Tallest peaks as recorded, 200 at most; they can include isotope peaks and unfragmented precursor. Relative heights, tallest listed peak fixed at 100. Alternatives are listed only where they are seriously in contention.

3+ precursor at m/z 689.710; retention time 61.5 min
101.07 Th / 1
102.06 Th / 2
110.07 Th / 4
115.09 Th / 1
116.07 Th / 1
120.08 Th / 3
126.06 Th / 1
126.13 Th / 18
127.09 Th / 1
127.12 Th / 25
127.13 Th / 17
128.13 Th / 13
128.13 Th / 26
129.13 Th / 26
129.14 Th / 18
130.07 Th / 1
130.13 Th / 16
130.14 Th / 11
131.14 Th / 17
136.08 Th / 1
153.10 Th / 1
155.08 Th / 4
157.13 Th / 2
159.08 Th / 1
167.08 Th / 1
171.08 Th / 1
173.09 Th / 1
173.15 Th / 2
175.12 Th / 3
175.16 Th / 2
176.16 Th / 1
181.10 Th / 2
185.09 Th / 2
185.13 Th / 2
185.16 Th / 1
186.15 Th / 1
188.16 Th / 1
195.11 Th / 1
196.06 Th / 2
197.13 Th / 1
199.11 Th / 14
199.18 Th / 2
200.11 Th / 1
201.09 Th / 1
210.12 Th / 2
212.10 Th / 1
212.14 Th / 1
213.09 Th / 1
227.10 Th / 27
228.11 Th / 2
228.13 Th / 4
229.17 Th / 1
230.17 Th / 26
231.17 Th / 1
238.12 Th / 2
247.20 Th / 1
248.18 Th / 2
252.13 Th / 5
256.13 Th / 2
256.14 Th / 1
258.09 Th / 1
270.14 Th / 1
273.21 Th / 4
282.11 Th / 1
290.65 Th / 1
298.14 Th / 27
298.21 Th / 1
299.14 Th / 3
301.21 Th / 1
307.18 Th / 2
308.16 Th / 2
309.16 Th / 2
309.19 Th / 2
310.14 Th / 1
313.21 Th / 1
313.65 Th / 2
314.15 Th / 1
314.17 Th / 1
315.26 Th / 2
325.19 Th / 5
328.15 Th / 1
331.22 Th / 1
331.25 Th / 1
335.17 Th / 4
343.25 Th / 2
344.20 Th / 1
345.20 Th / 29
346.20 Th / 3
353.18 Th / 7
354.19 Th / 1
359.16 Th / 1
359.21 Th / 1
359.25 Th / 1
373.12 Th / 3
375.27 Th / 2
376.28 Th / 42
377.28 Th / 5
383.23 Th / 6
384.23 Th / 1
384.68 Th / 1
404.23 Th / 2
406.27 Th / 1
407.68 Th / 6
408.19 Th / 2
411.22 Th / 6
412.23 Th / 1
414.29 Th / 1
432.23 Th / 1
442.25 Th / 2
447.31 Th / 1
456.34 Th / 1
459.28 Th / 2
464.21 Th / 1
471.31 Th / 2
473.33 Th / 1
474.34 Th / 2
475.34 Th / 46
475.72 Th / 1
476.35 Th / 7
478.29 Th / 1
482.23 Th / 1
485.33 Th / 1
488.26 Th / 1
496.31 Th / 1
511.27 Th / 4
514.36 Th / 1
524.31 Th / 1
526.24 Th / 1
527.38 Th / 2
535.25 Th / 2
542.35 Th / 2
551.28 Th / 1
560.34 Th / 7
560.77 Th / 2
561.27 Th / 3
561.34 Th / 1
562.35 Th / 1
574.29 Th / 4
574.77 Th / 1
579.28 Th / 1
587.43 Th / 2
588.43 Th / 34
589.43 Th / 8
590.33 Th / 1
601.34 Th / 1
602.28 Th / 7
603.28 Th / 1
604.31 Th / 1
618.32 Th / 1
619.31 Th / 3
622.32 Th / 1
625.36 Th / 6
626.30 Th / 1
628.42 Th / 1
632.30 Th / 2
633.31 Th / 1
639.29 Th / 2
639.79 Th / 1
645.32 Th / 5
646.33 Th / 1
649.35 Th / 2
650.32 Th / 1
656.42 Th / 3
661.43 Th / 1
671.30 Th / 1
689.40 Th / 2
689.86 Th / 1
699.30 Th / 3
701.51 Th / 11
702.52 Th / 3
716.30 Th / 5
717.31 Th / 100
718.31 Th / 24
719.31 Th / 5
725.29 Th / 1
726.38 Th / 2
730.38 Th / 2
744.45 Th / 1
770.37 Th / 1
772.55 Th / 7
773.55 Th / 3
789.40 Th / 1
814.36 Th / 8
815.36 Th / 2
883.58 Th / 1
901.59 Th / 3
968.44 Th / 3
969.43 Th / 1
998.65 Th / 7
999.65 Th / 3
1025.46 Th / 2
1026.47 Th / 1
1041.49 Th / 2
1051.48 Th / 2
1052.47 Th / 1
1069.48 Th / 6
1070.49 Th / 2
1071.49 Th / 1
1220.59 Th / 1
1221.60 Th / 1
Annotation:
  376.28 y1+
  475.34 y2+
  588.43 y3+
  701.51 y4+
  772.55 y5+
  901.59 y6+
  998.65 y7+
  345.20 b1+
  442.25 b2+
  602.28 b3+
  717.31 b4+
  814.36 b5+
  968.44 b7+
  1069.48 b8+
  359.25 y1-NH3+
  883.58 y6-H2O+
  699.30 b4-H2O+
  1051.48 b8-H2O+
  574.29 a3+
  1041.49 a8+
  127.09 internal PG-CO
  155.08 internal PG
  157.13 internal AI-CO
  159.08 internal GT
  173.09 internal EA-CO
  181.10 internal TP-H2O
  185.09 internal DP-CO
  185.13 internal AI
  195.11 internal PP
  199.11 internal TP
  201.09 internal EA
  213.09 internal DP
  227.10 internal PE
  252.13 internal PPG
  258.09 internal PC[+57.0215]
  298.14 internal PEA
  298.21 internal AII
  310.14 internal DPP
  314.17 internal EAI
  328.15 internal TPE
  353.18 internal PPGT
  373.12 internal PC[+57.0215]D
  411.22 internal PEAI
  482.23 internal PGTPE
  524.31 internal PEAII
  579.28 internal PPGTPE
  102.06 Imm-E
  230.17 cleaved tag
  126.13 reporter
  127.12 reporter
  127.13 reporter
  128.13 reporter
  128.13 reporter
  129.13 reporter
  129.14 reporter
  130.13 reporter
  130.14 reporter
  131.14 reporter
  200.11 internal TP M+1
  228.11 internal PE M+1
  231.17 cleaved tag M+1
  299.14 internal PEA M+1
  346.20 b1+ M+1
  354.19 internal PPGT M+1
  377.28 y1+ M+1
  412.23 internal PEAI M+1
  476.35 y2+ M+1
  589.43 y3+ M+1
  603.28 b3+ M+1
  702.52 y4+ M+1
  718.31 b4+ M+1
  719.31 b4+ M+2
  773.55 y5+ M+1
  815.36 b5+ M+1
  969.43 b7+ M+1
  999.65 y7+ M+1
  1052.47 b8-H2O+ M+1
  1070.49 b8+ M+1
  1071.49 b8+ M+2
Ranking:
1. [+229.1629]-DPC[+57.0215]DPPGTPEAIIVK[+229.1629] | 0.90
Theoretical neutral mass: 2066.1124 Da
Explained intensity: 78%
Cleavages seen: 13 of 14
Measured neutral mass: 2066.108 Da
Order not shown by the fragments: P6-G7

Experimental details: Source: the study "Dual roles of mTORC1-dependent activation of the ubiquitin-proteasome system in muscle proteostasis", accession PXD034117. The origin of the sample is Mus musculus. Cleaved with trypsin. Spectra were acquired on Q Exactive HF.